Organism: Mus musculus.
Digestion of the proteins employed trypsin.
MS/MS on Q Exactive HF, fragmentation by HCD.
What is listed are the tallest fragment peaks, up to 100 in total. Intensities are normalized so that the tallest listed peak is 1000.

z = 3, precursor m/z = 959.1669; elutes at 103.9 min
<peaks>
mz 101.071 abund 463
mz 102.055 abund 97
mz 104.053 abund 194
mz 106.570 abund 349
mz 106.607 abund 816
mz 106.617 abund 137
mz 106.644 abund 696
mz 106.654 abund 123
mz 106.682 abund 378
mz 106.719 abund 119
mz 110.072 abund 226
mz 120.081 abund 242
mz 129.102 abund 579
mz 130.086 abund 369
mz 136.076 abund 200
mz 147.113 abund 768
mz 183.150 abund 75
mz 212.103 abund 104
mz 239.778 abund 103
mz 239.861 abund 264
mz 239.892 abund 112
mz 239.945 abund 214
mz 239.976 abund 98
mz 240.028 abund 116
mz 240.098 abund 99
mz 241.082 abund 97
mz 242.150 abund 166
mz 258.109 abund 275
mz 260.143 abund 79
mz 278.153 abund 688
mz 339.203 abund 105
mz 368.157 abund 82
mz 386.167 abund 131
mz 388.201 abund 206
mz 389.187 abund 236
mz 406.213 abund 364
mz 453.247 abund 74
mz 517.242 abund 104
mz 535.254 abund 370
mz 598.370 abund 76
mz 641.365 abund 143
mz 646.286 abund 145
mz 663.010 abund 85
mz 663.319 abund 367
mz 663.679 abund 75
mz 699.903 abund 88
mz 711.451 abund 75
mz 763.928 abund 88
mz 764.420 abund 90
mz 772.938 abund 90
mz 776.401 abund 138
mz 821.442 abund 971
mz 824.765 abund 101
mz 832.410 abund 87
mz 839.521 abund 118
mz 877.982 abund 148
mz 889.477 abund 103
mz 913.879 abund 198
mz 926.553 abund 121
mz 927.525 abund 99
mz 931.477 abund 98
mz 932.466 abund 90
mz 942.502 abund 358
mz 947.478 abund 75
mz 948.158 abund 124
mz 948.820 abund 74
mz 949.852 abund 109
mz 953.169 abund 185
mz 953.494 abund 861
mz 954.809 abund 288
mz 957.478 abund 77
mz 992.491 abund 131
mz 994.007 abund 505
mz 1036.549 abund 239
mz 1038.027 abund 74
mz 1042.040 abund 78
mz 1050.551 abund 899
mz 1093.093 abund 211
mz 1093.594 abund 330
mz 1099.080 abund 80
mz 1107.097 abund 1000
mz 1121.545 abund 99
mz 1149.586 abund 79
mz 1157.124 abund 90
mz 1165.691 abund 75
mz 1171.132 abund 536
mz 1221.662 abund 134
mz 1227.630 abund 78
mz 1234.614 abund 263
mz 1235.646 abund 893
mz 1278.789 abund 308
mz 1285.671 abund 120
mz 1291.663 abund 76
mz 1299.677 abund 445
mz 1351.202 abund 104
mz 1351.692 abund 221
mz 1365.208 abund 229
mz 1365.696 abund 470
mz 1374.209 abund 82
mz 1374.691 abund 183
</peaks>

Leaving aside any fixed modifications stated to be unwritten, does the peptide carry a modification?
No modifications to list.

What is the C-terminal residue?
K, lysine.

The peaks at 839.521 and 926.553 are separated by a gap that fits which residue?
Gap: 87.032 | Match: serine (S) | Residue mass: 87.032

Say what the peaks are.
{"147.113": "y1", "278.153": "y2", "406.213": "y3", "535.254": "y4", "663.319": "y5", "776.401": "y6", "889.477": "y7", "992.491": "y8", "1121.545": "y9", "1234.614": "y10", "598.370": "b5", "711.451": "b6", "839.521": "b7", "926.553": "b8", "763.928": "b13++", "821.442": "b14++", "877.982": "b15++", "942.502": "b16++", "994.007": "b17++", "1050.551": "b18++", "1107.097": "b19++", "1171.132": "b20++", "1235.646": "b21++", "1299.677": "b22++", "1365.208": "b23++", "129.102": "y1-H2O", "130.086": "y1-NH3", "260.143": "y2-H2O", "388.201": "y3-H2O", "389.187": "y3-NH3", "517.242": "y4-H2O", "646.286": "y5-NH3", "1351.202": "y23-H2O++", "1351.692": "y23-NH3++", "120.081": "b2-NH3++", "1042.040": "b18-NH3++", "953.169": "parent-H2O+++", "953.494": "parent-NH3+++", "240.098": "QE-H2O internal", "242.150": "QI internal", "258.109": "QE internal", "368.157": "QEQ-H2O internal", "386.167": "QEQ internal", "101.071": "imm(Q)", "102.055": "imm(E)", "104.053": "imm(M)"}

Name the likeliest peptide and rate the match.
RVTQILQSPAFREDLECLIQEQMK
Conf.: confident